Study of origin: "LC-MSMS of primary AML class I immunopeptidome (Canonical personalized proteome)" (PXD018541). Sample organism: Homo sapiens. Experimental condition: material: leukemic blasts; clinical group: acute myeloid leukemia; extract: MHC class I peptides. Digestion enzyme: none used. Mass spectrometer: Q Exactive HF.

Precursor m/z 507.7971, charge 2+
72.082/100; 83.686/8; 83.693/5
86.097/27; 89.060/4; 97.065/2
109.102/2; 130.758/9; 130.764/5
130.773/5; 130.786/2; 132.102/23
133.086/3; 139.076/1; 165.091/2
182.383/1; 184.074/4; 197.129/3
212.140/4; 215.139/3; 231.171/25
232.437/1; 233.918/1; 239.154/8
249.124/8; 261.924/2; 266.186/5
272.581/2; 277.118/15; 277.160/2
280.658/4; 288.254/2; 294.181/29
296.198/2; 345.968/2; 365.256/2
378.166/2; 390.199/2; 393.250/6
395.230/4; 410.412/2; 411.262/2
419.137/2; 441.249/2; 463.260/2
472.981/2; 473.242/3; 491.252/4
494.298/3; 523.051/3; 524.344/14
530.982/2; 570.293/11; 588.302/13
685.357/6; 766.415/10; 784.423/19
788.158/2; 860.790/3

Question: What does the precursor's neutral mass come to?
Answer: M = (m/z − 1.00728) × 2 = 1013.580 Da.

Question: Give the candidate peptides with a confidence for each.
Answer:
* FEITPPVVL	near certain, 99%

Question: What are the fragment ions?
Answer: 132.102 = y1 +L, 231.171 = y2 +V, 524.344 = y5 +PPV, 277.118 = b2 +FE, 390.199 = b3 +I, 491.252 = b4 +T, 588.302 = b5 +P, 685.357 = b6 +P, 784.423 = b7 +V, 473.242 = b4-H2O, 570.293 = b5-H2O, 766.415 = b7-H2O, 249.124 = a2, 197.129 = int PV, 215.139 = int IT, 294.181 = int PPV, 296.198 = int PVV, 393.250 = int PPVV, 395.230 = int TPPV, 72.082 = imm(V), 86.097 = imm(L/I)

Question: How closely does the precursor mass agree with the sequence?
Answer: That is an error of -0.1 ppm, since the calculated m/z is 507.7971.

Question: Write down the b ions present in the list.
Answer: b2, b3, b4, b5, b6 and b7.

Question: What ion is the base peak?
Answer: The annotation at m/z 72.082 is imm(V), which stands for the immonium ion of valine.

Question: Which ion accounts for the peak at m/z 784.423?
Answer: At m/z 784.423: b7, corresponding to the first 7 residues (FEITPPV), charge 1+.